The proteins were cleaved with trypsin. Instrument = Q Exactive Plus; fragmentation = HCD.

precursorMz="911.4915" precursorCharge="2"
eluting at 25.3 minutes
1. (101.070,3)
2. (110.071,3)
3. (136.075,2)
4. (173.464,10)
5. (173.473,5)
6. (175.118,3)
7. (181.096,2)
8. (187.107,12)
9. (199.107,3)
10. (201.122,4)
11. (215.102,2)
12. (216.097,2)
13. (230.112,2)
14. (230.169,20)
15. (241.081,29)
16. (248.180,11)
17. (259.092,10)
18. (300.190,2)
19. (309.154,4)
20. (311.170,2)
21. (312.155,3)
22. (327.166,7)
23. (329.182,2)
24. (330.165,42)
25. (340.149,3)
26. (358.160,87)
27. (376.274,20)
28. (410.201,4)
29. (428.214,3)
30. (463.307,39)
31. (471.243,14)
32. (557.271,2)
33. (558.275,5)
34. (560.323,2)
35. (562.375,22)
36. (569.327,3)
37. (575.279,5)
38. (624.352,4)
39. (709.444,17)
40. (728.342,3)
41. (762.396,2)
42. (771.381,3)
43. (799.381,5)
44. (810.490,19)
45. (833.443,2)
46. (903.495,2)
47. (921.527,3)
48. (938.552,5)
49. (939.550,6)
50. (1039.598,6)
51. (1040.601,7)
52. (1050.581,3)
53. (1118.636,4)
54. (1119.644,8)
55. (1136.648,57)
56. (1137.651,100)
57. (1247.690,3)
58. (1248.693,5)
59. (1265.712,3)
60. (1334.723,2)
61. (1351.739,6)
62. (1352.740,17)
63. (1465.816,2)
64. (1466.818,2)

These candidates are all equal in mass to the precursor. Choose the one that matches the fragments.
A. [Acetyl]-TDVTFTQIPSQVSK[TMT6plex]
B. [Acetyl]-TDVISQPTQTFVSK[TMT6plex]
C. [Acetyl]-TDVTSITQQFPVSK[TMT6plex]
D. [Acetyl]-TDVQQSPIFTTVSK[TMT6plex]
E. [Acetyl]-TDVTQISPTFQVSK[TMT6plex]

B, i.e. [Acetyl]-TDVISQPTQTFVSK[TMT6plex].

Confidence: confident
Peak labels: 101.070 immonium Q; 181.096 internal-PT-H2O; 187.107 internal-VS; 199.107 internal-PT; 201.122 internal-IS; 215.102 internal-DV; 216.097 internal-SQ; 230.112 internal-TQ; 230.169 cleaved tag; 241.081 b2-H2O+; 259.092 b2+; 300.190 internal-VIS; 309.154 internal-QPT-H2O; 311.170 internal-ISQ-H2O; 327.166 internal-QPT; 329.182 internal-ISQ; 330.165 a3+; 340.149 b3-H2O+; 358.160 b3+; 376.274 y1+; 428.214 internal-PTQT; 463.307 y2+; 471.243 b4+; 558.275 b5+; 562.375 y3+; 575.279 internal-PTQTF; 709.444 y4+; 810.490 y5+; 921.527 y6-NH3+; 938.552 y6+; 939.550 y6+ isotope; 1039.598 y7+; 1118.636 y8-H2O+; 1136.648 y8+; 1247.690 y9-NH3+; 1248.693 y9-NH3+ isotope; 1334.723 y10-NH3+; 1351.739 y10+